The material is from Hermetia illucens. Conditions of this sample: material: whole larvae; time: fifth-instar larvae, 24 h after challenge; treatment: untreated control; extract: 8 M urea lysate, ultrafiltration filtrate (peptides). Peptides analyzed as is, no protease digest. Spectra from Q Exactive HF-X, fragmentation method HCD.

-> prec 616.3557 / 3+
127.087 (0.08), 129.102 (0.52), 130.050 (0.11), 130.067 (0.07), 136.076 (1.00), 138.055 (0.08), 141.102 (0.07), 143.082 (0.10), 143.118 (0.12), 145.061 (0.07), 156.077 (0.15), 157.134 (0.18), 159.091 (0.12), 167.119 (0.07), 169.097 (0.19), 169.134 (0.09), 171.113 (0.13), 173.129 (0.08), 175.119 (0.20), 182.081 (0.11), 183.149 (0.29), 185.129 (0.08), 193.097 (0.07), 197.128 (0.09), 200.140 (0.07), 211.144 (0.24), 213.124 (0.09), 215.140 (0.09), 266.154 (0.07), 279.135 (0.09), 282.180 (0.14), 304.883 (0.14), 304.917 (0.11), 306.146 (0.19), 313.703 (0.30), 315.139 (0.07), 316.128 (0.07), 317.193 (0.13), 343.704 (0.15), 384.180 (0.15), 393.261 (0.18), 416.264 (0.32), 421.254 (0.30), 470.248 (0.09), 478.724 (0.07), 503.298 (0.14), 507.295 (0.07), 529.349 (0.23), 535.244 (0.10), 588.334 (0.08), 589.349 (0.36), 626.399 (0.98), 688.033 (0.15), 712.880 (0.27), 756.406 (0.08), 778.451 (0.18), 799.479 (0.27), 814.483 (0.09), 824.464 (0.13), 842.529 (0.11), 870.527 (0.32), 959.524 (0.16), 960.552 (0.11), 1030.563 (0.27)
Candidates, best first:
- GLLHPAPLAYSTPLVAAR, 99%
Precursor mass error: -0.7 ppm
Bonds covered: 12 of 17
From protein: Larval cuticle protein A2B (HERILL_LOCUS6310, A0A7R8YT67)
Species: Hermetia illucens
Order taken from the database: G1-L2, L3-H4, P5-A6, S11-T12
Assignments: 136.076 -> imm Y | 141.102 -> internal PA-CO | 143.082 -> internal AA | 143.118 -> a2 | 157.134 -> internal LA-CO | 169.097 -> internal PA | 171.113 -> b2 | 175.119 -> y1 | 183.149 -> internal PL-CO | 185.129 -> internal LA | 211.144 -> internal PL | 282.180 -> internal APL | 313.703 -> y6(2+) | 317.193 -> y3 | 343.704 -> b7(2+) | 393.261 -> a4 | 416.264 -> y4 | 421.254 -> b4 | 529.349 -> y5 | 589.349 -> b6 | 626.399 -> y6 | 799.479 -> b8 | 814.483 -> y8 | 842.529 -> a9 | 870.527 -> b9 | 959.524 -> y9-H2O | 1030.563 -> y10-H2O